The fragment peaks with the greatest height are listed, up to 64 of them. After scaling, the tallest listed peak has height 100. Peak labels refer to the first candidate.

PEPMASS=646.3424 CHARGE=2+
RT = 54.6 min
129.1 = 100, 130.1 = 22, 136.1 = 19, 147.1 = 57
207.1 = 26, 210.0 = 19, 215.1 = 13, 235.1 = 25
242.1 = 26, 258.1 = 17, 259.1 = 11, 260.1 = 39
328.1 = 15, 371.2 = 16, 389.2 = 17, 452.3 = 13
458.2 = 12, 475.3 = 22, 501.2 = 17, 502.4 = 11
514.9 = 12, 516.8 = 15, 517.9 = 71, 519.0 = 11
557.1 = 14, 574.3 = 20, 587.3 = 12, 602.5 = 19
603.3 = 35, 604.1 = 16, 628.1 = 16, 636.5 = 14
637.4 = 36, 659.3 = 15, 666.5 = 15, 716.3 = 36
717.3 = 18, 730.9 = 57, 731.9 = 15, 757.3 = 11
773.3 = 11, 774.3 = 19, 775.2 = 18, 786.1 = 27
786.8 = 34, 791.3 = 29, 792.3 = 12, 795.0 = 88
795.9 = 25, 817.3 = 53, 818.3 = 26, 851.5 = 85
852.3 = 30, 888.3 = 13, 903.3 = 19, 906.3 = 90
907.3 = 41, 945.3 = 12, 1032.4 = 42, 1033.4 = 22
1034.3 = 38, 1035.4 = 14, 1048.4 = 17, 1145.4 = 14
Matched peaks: [(147.1, "y1 +K"), (260.1, "y2 +L"), (389.2, "y3 +E"), (791.3, "y7"), (906.3, "y8 +D"), (1034.3, "y9 +K"), (574.3, "y10^2 +L"), (603.3, "y11^2 +G"), (258.1, "b3 +SGL"), (501.2, "b5 +KD"), (774.3, "b8 +SSV"), (903.3, "b9 +E"), (452.3, "b9^2"), (1032.4, "b10 +E"), (516.8, "b10^2"), (1145.4, "b11 +L"), (242.1, "y2-H2O"), (371.2, "y3-H2O"), (773.3, "y7-H2O"), (888.3, "y8-H2O"), (757.3, "b8-NH3"), (517.9, "y9^2 or y4"), (637.4, "prec-H2O^2"), (792.3, "y7 isotope"), (907.3, "y8 isotope"), (1033.4, "b10 isotope"), (1035.4, "y9 isotope")]
Likeliest peptide: SGLKDSSVEELK (prob. 99%)
Molecular formula: C54H94N14O22 | Monoisotopic mass: 1290.6667 Da | Intensity explained: 43% | Bonds covered: 9 of 11 | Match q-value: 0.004 | Protein match: RNA polymerase II-associated protein 3 (RPAP3, Q9H6T3) | Location: 649-660 | Organism: Homo sapiens | Order not shown by the fragments: S6-V8

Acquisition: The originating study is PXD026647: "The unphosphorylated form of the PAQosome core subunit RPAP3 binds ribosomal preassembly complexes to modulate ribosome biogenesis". Taxonomy: Homo sapiens. Transient FLAG-tagged expression in HEK293T cells; anti-FLAG M2 magnetic bead affinity purification; ammonium hydroxide elution; reduction, alkylation, trypsin digestion; MCX or C18 ZipTip cleanup; LC-MS/MS on an Orbitrap Fusion. Sample details: strain: HEK293T; material: cells; extract: anti-FLAG affinity purification. Digestion was done with trypsin. The data come from Orbitrap Fusion. Fragments were measured at unit resolution, so match them within 0.5 m/z.